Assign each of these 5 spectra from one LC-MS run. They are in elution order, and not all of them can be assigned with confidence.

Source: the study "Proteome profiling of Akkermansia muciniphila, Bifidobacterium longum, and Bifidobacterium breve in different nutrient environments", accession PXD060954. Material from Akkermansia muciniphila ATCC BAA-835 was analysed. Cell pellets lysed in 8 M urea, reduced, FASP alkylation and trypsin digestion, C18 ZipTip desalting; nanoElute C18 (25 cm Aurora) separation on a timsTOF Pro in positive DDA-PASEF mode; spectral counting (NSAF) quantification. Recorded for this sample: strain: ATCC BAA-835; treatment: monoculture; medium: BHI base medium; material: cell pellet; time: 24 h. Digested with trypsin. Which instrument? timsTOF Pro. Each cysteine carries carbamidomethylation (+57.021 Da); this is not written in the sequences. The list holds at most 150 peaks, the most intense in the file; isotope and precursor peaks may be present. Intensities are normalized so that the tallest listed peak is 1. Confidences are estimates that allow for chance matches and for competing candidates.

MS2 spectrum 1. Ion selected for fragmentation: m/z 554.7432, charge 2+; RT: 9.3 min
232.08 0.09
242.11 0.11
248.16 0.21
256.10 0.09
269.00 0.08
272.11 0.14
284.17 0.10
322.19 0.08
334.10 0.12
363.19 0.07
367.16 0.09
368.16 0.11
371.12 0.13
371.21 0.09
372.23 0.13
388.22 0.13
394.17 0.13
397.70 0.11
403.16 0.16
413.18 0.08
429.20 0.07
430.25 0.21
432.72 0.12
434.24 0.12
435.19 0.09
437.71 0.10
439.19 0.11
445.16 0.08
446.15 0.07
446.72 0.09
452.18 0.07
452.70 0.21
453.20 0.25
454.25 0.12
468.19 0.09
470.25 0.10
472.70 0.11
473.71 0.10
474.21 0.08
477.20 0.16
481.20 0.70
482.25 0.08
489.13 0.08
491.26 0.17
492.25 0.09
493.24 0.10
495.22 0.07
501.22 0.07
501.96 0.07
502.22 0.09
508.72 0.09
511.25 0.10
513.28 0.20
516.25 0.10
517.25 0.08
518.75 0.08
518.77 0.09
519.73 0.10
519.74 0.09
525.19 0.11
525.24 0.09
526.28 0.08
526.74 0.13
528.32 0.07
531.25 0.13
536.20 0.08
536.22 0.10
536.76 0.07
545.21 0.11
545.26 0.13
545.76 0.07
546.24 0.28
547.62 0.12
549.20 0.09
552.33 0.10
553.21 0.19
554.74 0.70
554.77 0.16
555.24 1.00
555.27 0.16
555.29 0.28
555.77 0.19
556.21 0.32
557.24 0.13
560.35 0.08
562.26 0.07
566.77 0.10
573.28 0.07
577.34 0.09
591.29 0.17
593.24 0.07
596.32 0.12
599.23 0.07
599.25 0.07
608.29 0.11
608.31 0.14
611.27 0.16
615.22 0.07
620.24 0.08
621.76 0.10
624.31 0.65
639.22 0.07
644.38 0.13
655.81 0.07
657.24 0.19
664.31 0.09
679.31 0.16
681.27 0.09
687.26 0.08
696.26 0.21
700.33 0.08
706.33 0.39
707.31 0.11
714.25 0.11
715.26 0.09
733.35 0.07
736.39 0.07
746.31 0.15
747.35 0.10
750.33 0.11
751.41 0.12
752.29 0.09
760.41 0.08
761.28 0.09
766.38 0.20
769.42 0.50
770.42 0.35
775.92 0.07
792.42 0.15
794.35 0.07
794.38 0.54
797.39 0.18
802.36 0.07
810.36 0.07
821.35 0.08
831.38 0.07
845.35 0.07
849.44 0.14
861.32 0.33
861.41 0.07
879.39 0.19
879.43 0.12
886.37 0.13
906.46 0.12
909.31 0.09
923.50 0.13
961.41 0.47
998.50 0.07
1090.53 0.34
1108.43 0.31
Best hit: FGS[Dehydrated]EDVEDTK (0.50); FGSE[Dehydrated]DVEDTK (0.25)
Too few site-determining ions to place the modification firmly.
Neutral mass: 1107.472 Da
Fragment annotation (top candidate): y2 248.16 | y3 363.19 | y5 591.29 | y6 706.33 | y8++ 452.70 | y9 961.41 | y9++ 481.20 | b4 403.16 | b7 746.31 | b8 861.32 | y5-H2O 573.28 | y8-H2O 886.37 | y9-NH3++ 472.70 | b6-H2O 599.25 | parent-NH3++ 546.24 | parent++ 554.74 | int GS[Dehydrated]ED 371.12

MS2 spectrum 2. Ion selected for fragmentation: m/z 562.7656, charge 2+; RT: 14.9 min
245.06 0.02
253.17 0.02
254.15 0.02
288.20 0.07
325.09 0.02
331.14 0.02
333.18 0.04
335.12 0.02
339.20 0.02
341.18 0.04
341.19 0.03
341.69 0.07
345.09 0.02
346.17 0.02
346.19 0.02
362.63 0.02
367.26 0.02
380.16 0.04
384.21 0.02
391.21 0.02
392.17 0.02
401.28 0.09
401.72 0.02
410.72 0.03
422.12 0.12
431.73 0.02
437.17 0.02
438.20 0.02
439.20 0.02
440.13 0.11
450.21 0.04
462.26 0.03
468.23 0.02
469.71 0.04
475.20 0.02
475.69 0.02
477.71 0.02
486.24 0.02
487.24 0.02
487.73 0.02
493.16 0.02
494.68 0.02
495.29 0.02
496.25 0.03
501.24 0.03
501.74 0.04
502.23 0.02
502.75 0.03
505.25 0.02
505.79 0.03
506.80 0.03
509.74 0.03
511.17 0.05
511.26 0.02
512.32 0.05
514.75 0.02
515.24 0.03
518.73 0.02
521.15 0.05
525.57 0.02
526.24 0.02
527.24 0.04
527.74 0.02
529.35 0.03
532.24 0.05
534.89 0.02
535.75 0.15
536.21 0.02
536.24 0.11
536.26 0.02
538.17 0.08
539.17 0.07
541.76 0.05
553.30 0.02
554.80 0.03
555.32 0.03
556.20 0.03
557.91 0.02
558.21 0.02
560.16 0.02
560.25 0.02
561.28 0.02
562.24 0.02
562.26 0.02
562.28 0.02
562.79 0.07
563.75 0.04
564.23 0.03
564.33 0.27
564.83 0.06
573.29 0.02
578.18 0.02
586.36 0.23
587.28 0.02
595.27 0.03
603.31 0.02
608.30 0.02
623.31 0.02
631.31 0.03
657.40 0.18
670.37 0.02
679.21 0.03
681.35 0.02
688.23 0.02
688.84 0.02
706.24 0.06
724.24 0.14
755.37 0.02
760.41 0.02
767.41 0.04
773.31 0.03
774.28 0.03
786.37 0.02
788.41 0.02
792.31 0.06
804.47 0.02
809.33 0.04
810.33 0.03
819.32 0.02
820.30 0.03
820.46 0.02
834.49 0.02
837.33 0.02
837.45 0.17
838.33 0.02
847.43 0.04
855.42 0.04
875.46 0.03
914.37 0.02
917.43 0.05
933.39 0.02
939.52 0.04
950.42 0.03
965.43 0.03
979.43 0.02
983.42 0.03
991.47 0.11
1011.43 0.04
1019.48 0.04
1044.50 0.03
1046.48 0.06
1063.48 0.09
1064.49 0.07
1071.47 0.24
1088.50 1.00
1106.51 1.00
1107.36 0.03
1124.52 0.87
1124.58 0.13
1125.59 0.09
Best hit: unknown
Neutral mass: 1123.517 Da

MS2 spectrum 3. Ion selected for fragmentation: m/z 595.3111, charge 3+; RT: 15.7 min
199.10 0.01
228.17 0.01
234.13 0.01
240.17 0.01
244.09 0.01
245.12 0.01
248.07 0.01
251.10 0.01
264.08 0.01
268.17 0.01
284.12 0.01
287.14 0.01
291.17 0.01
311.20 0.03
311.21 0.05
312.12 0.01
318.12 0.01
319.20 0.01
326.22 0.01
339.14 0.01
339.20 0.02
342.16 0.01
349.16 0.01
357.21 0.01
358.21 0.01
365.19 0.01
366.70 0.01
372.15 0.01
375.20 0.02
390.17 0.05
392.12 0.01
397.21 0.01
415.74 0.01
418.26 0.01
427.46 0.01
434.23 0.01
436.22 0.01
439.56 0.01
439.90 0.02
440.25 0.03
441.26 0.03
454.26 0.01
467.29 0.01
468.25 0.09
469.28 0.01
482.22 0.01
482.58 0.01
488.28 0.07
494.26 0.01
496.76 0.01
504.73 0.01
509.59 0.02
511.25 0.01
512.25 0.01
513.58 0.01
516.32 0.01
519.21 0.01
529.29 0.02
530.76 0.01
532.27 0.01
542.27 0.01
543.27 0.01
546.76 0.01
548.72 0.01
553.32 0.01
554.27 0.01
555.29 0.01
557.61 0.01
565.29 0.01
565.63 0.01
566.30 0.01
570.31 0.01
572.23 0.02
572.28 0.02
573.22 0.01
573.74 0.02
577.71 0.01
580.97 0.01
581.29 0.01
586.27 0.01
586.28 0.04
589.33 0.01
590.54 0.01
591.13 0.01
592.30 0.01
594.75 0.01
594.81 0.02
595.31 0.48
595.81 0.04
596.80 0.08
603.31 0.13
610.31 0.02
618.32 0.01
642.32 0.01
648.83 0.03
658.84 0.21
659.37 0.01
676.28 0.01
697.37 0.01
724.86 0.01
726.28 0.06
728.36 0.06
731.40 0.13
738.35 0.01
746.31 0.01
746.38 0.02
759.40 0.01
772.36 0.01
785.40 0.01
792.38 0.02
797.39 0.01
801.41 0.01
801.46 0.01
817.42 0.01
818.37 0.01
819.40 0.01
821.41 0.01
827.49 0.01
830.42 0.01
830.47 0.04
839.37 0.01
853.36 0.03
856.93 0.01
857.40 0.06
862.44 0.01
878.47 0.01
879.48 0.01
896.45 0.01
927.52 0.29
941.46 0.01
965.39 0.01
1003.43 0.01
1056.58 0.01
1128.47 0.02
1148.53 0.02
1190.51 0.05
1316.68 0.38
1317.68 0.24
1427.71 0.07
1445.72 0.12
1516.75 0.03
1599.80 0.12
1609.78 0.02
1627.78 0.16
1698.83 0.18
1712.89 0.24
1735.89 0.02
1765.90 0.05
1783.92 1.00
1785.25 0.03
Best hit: ALT[Dehydrated]AEPYEPVKDLAER (0.85)
Monoisotopic mass: 1782.9152 Da
Precursor error: -2.1 ppm
Organism: Akkermansia muciniphila
Neutral mass: 1782.911 Da
Fragment annotation: y3 375.20 | y4 488.28 | y5 603.31 | y6 731.40 | y7 830.47 | y7++ 415.74 | y8 927.52 | y9 1056.58 | y10++ 610.31 | y11 1316.68 | y11++ 658.84 | y12 1445.72 | y13 1516.75 | y14 1599.80 | y15 1712.89 | y15++ 856.93 | b3 268.17 | b4 339.20 | b5 468.25 | b6 565.29 | b7 728.36 | b8 857.40 | b12++ 648.83 | b15 1609.78 | y2-NH3 287.14 | y5-NH3 586.28 | y12-H2O 1427.71 | a3 240.17 | a4 311.21 | a5 440.25 | parent+++ 595.31 | parent 1783.92 | int VK 228.17 | int KDL 357.21 | int EPY 390.17 | int LT[Dehydrated]AE 397.21 | int EPYE 519.21 | y11 isotope 1317.68

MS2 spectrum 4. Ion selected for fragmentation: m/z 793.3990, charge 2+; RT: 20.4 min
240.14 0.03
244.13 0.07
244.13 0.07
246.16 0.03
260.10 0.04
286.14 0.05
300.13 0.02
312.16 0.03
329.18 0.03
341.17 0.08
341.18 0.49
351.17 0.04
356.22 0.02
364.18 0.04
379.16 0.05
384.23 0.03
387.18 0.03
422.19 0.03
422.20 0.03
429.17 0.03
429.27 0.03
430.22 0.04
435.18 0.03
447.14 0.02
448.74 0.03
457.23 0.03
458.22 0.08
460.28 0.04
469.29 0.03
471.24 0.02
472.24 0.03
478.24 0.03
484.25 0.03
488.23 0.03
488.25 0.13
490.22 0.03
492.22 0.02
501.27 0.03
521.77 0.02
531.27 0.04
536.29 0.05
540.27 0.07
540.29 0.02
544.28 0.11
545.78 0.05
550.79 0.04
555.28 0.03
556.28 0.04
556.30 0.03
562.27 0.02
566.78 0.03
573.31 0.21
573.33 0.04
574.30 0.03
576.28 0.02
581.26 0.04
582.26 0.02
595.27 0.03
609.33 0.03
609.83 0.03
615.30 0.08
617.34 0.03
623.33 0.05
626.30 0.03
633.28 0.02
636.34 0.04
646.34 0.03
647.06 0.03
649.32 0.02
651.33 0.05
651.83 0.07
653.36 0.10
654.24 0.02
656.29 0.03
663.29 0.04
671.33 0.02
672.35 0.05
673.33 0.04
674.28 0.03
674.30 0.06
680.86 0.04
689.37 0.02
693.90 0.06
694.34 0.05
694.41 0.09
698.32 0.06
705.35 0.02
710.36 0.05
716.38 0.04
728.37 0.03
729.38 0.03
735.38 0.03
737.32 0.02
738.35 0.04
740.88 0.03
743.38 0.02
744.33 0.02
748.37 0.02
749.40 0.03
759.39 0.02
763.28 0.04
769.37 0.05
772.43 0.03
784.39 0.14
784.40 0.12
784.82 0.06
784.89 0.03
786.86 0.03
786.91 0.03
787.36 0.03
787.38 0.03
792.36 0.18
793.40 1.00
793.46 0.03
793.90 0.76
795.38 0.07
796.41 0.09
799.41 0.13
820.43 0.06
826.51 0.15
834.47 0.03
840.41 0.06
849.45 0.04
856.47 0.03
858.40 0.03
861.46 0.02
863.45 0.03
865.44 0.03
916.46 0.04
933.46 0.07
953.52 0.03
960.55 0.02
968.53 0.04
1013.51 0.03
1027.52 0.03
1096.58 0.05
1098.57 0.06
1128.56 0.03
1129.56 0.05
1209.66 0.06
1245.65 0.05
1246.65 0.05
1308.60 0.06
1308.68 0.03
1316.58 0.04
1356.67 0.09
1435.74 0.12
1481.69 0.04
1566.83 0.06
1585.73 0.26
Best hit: EGVTATDLALHVTQM (0.99)
Monoisotopic mass: 1584.7818 Da
Precursor error: +1.1 ppm
Organism: Akkermansia muciniphila
Neutral mass: 1584.783 Da
Fragment annotation: y3 379.16 | y4 478.24 | y5 615.30 | y6 728.37 | y7 799.41 | y9 1027.52 | y10 1128.56 | b3 286.14 | b4 387.18 | b5 458.22 | b7 674.30 | b8 787.38 | b9 858.40 | b13 1308.68 | y2-H2O 260.10 | y6-H2O 710.36 | y10-NH3++ 556.28 | b7-H2O 656.29 | b8-H2O 769.37 | b9-H2O 840.41 | b11-H2O++ 545.78 | a8 759.39 | parent-H2O++ 784.39 | parent-H2O++ isotope 784.89

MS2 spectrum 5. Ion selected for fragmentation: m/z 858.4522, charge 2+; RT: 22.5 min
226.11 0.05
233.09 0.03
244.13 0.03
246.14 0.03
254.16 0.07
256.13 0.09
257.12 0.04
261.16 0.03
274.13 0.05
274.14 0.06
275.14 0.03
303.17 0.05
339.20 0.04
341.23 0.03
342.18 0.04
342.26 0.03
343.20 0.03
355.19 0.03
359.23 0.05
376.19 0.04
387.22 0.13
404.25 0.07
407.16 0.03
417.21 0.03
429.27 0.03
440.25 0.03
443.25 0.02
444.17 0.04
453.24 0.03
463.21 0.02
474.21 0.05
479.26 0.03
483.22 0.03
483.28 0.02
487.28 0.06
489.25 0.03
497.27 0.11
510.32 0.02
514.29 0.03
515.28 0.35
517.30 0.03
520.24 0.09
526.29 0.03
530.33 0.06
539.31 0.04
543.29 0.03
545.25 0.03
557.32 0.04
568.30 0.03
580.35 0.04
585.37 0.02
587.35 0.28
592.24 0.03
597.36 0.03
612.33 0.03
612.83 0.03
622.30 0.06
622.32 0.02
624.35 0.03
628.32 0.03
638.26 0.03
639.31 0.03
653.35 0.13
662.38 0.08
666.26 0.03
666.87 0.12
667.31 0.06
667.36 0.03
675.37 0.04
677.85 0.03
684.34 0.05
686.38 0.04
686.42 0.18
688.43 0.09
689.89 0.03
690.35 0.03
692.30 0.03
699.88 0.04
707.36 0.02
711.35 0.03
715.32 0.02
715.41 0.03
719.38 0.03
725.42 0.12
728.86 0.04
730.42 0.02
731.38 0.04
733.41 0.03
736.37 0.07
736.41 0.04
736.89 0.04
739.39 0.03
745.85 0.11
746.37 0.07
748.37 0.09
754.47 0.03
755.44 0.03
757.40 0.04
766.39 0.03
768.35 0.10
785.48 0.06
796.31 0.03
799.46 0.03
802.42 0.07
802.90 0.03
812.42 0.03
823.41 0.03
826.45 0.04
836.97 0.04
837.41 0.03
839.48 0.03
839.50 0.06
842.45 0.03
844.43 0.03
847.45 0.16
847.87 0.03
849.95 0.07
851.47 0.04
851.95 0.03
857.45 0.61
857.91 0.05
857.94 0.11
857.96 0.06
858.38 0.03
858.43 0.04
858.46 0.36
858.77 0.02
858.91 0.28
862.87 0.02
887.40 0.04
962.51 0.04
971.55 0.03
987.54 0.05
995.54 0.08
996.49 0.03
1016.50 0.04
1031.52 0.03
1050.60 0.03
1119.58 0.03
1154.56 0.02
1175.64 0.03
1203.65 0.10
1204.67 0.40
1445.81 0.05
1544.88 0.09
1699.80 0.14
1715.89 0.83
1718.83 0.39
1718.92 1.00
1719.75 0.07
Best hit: IFDSGFTYVVGGNLVK (0.85)
Monoisotopic mass: 1714.8930 Da
Precursor error: -1.8 ppm
Organism: Akkermansia muciniphila
Neutral mass: 1714.890 Da
Fragment annotation: y5 530.33 | y6 587.35 | y7 686.42 | y8 785.48 | b2 261.16 | b3 376.19 | b4 463.21 | b5 520.24 | b6 667.31 | b7 768.35 | y14-H2O++ 719.38 | a6 639.31 | parent-NH3++ 849.95 | parent 1715.89